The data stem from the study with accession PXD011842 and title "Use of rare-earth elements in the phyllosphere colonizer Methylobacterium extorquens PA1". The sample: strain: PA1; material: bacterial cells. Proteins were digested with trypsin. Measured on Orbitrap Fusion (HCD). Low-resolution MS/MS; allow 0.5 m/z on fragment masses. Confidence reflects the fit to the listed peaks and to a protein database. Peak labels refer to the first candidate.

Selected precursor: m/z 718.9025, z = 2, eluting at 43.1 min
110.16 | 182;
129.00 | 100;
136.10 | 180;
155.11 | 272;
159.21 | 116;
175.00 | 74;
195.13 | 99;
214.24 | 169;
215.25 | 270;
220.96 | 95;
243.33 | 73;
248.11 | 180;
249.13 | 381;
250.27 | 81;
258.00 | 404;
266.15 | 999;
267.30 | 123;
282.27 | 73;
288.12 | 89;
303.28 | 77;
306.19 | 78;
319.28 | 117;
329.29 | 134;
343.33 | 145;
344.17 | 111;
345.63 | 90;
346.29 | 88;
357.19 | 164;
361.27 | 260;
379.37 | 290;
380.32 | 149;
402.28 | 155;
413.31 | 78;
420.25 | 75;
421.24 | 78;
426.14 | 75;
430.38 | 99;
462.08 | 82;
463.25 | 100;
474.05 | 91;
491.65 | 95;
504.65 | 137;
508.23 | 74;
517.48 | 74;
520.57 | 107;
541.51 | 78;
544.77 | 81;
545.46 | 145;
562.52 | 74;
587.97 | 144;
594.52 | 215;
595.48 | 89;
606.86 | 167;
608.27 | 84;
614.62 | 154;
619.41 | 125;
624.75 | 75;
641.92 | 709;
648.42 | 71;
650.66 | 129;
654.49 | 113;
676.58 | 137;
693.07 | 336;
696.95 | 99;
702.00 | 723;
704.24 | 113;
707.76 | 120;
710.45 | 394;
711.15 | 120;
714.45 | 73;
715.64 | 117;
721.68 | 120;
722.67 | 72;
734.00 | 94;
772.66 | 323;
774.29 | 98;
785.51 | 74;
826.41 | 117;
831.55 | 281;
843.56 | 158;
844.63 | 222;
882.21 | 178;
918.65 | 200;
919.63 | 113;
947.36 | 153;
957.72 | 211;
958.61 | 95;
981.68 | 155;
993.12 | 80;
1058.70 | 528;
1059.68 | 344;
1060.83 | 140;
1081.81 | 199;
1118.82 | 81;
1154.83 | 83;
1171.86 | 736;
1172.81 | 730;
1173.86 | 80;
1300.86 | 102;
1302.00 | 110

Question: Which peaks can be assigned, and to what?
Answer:
266.15,b2
1171.86,y12
1058.70,y11
1059.68,y11 iso1
772.66,y8
379.37,b3
361.27,b3-H2O
594.52,b5
957.72,y10
843.56,y9
614.62,y6
650.66,y13++
715.64,y7
430.38,y4
958.61,y10 iso1
595.48,b5 iso1
1154.83,y12-NH3
648.42,b6-NH3

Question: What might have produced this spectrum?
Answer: HQLTNAGTAIAALR
Probability: 99%
Other candidates: none

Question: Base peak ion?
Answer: The m/z 266.15 peak is b2, meaning the first 2 residues (HQ), charge 1+.